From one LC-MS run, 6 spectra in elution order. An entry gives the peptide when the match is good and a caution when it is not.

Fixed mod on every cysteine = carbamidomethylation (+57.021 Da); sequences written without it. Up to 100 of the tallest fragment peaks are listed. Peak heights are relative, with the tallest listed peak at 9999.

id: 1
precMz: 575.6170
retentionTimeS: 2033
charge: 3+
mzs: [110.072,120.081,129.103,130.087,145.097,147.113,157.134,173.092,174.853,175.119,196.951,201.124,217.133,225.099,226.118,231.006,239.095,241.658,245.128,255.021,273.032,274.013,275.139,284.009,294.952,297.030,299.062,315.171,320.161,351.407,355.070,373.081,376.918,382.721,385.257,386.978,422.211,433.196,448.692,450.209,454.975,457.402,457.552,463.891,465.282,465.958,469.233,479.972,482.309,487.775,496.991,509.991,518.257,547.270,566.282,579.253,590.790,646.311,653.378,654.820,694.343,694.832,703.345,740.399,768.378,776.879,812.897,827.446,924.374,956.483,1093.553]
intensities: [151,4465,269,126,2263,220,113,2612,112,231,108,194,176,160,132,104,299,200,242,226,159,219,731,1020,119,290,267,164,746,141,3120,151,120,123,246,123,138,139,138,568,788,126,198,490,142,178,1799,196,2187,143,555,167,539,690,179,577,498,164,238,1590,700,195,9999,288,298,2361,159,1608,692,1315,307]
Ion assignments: H immonium (110.07), F immonium (120.08), a2 (145.10), b2 (173.09), y1 (175.12), FP-CO internal (217.13), SH internal (225.10), PGA internal (226.12), y4++ (241.66), FP internal (245.13), b3 (320.16), y3 (385.26), PGASH internal (450.21), y4-NH3 (465.28), y14+++ (469.23), y4 (482.31), y15+++ (518.26), y10++ (547.27), PGASHE internal (579.25), y11++ (590.79), y13-NH3++ (646.31), y6 (653.38), y13++ (654.82), y14-H2O++ (694.34), y14-NH3++ (694.83), y14++ (703.35), y7 (740.40), y15++ (776.88), y8 (827.45), y9 (956.48)
Proposed sequence: TAFPGASHESSGNPPLR
Match confidence: near certain
Modified residues: none | Share of listed intensity explained: 73% | Bonds covered: 12 of 16 | Protein match: Rho-related BTB domain-containing protein 3 (RHOBTB3, O94955) | Protein's organism: Homo sapiens | Measured neutral mass: 1723.829 Da

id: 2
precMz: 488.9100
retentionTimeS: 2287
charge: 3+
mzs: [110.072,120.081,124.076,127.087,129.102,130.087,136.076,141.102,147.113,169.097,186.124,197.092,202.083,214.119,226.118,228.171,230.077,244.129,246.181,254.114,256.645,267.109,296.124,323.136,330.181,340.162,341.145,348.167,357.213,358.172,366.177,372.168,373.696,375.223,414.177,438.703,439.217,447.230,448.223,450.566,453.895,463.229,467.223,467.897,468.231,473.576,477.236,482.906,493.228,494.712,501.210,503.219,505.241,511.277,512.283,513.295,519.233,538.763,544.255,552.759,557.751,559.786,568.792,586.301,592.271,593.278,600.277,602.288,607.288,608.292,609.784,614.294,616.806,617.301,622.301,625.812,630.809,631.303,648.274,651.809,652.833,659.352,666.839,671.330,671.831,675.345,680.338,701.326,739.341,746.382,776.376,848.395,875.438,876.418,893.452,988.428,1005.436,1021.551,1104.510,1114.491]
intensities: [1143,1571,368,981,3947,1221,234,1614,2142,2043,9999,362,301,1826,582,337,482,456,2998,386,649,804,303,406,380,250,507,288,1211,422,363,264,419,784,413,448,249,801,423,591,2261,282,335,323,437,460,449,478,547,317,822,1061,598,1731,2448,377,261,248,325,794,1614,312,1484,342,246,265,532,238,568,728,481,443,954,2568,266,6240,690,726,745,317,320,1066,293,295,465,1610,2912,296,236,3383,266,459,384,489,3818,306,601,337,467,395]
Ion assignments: H immonium (110.07), F immonium (120.08), y1-H2O (129.10), y1-NH3 (130.09), y1 (147.11), a2 (186.12), b2-NH3 (197.09), ND-CO internal (202.08), b2 (214.12), y2-H2O (228.17), ND internal (230.08), DK internal (244.13), y2 (246.18), y4++ (256.65), HE internal (267.11), y5++ (330.18), HEV-H2O internal (348.17), y3-H2O (357.21), NDK internal (358.17), HEV internal (366.18), SFH internal (372.17), y6++ (373.70), y3 (375.22), FHE internal (414.18), y7++ (447.23), y11+++ (450.57), p-NH3+++ (482.91), SFHE internal (501.21), NDKF internal (505.24), y8++ (511.28), y4 (512.28), FSFH internal (519.23), y9-H2O++ (559.79), y9++ (568.79), b10++ (609.78), y10-H2O++ (616.81), y10-NH3++ (617.30), y10++ (625.81), y5 (659.35), y11-NH3++ (666.84), y11++ (675.35), b6-NH3 (701.33), y6 (746.38), y7-H2O (875.44), y7-NH3 (876.42), y7 (893.45), y8 (1021.55)
Proposed sequence: NVNDKFSFHEVK picked at isotope +1
Match confidence: toss-up
Also possible: N(deam)VNDKFSFHEVK [long shot]
Protein match: Rho-related BTB domain-containing protein 3 (RHOBTB3, O94955) | Protein's organism: Homo sapiens | Measured neutral mass: 1463.708 Da (M+1 peak)

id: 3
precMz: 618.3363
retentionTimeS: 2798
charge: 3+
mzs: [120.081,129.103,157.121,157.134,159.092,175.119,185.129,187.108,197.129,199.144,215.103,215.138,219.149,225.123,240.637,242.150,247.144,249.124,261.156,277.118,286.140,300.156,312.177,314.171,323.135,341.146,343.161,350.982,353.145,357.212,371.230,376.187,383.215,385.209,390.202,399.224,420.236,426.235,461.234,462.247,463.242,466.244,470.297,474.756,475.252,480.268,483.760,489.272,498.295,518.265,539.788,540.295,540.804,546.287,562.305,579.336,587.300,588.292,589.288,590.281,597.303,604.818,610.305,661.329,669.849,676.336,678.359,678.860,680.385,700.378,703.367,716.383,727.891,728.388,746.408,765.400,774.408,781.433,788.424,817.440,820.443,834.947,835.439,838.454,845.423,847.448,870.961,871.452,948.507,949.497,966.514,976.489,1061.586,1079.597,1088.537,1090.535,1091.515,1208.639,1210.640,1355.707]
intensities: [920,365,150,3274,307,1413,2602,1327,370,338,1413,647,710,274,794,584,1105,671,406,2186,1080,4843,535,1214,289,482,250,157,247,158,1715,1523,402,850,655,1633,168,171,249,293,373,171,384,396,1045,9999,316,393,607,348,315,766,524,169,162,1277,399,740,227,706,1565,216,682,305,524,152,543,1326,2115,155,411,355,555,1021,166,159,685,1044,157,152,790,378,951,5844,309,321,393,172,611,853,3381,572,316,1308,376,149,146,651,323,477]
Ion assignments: F immonium (120.08), a2 (157.13), y1 (175.12), b2 (185.13), DV-CO internal (187.11), VP internal (197.13), VV internal (199.14), DV internal (215.10), VF-CO internal (219.15), y4++ (240.64), IQ internal (242.15), VF internal (247.14), FE-CO internal (249.12), FE internal (277.12), ADV internal (286.14), b3 (300.16), y2 (312.18), DVV internal (314.17), a4 (371.23), VFE internal (376.19), y3 (383.22), ADVV internal (385.21), FEI internal (390.20), b4 (399.22), y4-NH3 (463.24), a5 (470.30), y9-H2O++ (474.76), VVFE internal (475.25), y4 (480.27), y9++ (483.76), VFEI internal (489.27), b5 (498.30), FEIQ internal (518.27), y5-NH3 (562.31), y5 (579.34), y11++ (604.82), y12-NH3++ (669.85), y12++ (678.36), y6 (680.39), y13++ (727.89), a7 (746.41), b7 (774.41), y7 (781.43), y8-H2O (820.44), y15++ (834.95), y8 (838.45), y9-H2O (948.51), y9 (966.51), y10-H2O (1061.59), y10 (1079.60), y11 (1208.64), y12 (1355.71)
Proposed sequence: LADVVFEIQGTTVPAHR
Match confidence: near certain
Modified residues: none | Share of listed intensity explained: 77% | Bonds covered: 15 of 16 | Protein match: Rho-related BTB domain-containing protein 3 (RHOBTB3, O94955) | Protein's organism: Homo sapiens | Measured neutral mass: 1851.987 Da

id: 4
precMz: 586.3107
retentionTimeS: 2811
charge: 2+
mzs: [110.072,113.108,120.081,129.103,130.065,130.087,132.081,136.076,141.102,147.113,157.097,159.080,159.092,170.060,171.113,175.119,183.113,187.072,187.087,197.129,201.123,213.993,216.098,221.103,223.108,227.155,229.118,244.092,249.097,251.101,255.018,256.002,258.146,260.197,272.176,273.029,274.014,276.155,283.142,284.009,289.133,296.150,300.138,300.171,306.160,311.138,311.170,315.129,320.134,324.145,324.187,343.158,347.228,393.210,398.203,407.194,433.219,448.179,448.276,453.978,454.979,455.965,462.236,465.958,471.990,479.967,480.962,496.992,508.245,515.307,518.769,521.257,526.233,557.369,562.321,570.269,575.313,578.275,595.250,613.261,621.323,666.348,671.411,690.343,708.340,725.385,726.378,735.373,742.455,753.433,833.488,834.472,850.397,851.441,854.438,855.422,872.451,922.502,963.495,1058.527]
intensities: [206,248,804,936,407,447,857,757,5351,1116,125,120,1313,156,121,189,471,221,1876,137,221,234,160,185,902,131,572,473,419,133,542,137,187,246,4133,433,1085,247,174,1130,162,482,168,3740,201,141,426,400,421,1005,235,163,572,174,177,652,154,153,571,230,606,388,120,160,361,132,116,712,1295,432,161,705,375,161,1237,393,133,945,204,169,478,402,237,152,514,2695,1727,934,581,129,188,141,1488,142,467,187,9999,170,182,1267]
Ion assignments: F immonium (120.08), y1-H2O (129.10), y1-NH3 (130.09), Y immonium (136.08), y1 (147.11), W immonium (159.09), SL-H2O internal (183.11), SL internal (201.12), NT internal (216.10), y2 (260.20), a2 (272.18), FY-CO internal (283.14), b2 (300.17), FY internal (311.14), y3 (347.23), y4 (448.28), y8-NH3++ (521.26), FYNT internal (526.23), y5 (562.32), y6 (725.39), y7-H2O (854.44), y7-NH3 (855.42), y7 (872.45), y8 (1058.53)
Proposed sequence: LWFYNTSLK
Match confidence: near certain
Modified residues: none | Share of listed intensity explained: 48% | Bonds covered: 8 of 8 | Protein match: Rho-related BTB domain-containing protein 3 (RHOBTB3, O94955) | Protein's organism: Homo sapiens | Measured neutral mass: 1170.607 Da

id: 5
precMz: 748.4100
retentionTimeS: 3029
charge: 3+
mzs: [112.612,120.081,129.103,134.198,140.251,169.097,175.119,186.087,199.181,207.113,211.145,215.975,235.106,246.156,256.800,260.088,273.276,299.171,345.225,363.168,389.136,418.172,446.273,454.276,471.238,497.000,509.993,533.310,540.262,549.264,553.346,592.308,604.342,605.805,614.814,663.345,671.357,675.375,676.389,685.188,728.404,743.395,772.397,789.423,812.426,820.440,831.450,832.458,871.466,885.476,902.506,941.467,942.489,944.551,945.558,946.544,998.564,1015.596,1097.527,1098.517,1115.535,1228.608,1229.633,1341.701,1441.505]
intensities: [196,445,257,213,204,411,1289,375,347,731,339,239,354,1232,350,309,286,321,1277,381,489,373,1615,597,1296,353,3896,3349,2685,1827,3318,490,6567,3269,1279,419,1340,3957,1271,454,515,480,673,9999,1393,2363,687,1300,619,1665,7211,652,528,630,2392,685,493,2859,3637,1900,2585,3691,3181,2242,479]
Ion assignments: y1 (175.12), NA internal (186.09), PL internal (211.15), y2 (246.16), SGD internal (260.09), LNA internal (299.17), y3 (345.23), y4 (446.27), b4 (454.28), b9++ (471.24), y5 (533.31), b11-H2O++ (549.26), b5 (553.35), y6 (604.34), b12-H2O++ (605.81), b12++ (614.81), b13++ (671.36), y7 (675.38), y8-NH3 (772.40), y8 (789.42), b8 (812.43), b16++ (820.44), y9-NH3 (885.48), y9 (902.51), b9 (941.47), y10-NH3 (998.56), y10 (1015.60), b11-H2O (1097.53), b11-NH3 (1098.52), b11 (1115.54), b12 (1228.61), b13 (1341.70)
Proposed sequence: RSPLVSGDESSLLLNAASTVAR
Match confidence: very likely
Modified residues: none | Share of listed intensity explained: 74% | Bonds covered: 15 of 21 | Protein match: Rho-related BTB domain-containing protein 3 (RHOBTB3, O94955) | Protein's organism: Homo sapiens | Measured neutral mass: 2242.208 Da

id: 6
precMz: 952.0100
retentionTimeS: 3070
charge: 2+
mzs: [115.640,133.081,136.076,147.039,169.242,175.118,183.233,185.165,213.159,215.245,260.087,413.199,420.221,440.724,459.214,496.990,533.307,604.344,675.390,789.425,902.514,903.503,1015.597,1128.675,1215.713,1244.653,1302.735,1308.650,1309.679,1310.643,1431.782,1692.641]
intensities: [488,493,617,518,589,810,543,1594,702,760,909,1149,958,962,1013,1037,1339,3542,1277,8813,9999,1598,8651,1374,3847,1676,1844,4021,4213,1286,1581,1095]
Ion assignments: y1 (175.12), a2 (185.17), b2 (213.16), SGD internal (260.09), y5 (533.31), y6 (604.34), y7 (675.39), y8 (789.43), y9 (902.51), y10 (1015.60), y11 (1128.68), y12 (1215.71), y13 (1302.74), y14 (1431.78)
Proposed sequence: LVSGDESSLLLNAASTVAR
Match confidence: near certain
Modified residues: none | Share of listed intensity explained: 67% | Bonds covered: 12 of 18 | Protein match: Rho-related BTB domain-containing protein 3 (RHOBTB3, O94955) | Protein's organism: Homo sapiens | Measured neutral mass: 1902.005 Da

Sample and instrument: Material from Homo sapiens was analysed. Fragmentation was done with HCD.